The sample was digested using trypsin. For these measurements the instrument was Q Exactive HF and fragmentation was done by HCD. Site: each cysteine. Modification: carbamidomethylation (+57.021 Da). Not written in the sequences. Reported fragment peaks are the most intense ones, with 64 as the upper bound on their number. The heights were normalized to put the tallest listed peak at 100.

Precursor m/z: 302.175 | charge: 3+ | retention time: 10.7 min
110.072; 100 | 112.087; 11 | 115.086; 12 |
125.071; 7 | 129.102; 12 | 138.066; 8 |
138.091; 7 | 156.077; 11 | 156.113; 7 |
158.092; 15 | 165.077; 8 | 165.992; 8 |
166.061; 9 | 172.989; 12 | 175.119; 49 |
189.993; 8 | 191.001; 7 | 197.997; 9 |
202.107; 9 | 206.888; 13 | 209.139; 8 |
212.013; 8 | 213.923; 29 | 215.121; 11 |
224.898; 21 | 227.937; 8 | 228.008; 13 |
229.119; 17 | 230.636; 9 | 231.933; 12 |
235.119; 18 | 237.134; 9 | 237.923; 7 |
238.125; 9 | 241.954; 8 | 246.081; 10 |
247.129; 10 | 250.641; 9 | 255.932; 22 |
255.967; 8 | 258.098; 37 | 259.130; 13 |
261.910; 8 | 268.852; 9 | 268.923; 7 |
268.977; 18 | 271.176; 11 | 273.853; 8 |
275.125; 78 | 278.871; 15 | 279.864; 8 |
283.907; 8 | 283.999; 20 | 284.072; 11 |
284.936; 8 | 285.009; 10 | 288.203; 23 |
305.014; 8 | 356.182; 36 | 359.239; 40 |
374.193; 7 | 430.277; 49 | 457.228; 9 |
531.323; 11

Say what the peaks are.
110.072 (imm H) | 112.087 (imm R-17) | 138.066 (b2^2) | 158.092 (y1-17) | 175.119 (y1) | 209.139 (internal HV-28) | 229.119 (b4-18^2) | 237.134 (internal HV) | 238.125 (b4^2) | 247.129 (a2) | 271.176 (y2-17) | 275.125 (b2) | 288.203 (y2) | 356.182 (b3-18) | 359.239 (y3) | 374.193 (b3) | 430.277 (y4) | 457.228 (b4-18) | 531.323 (y5)

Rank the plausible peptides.
HHVTAALR
P(correct): 99%

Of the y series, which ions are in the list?
y1, y2, y3, y4 and y5.

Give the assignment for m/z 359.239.
The signal at m/z 359.239 is annotated y3: the last 3 residues (ALR), charge 1+.

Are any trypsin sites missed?
No missed sites.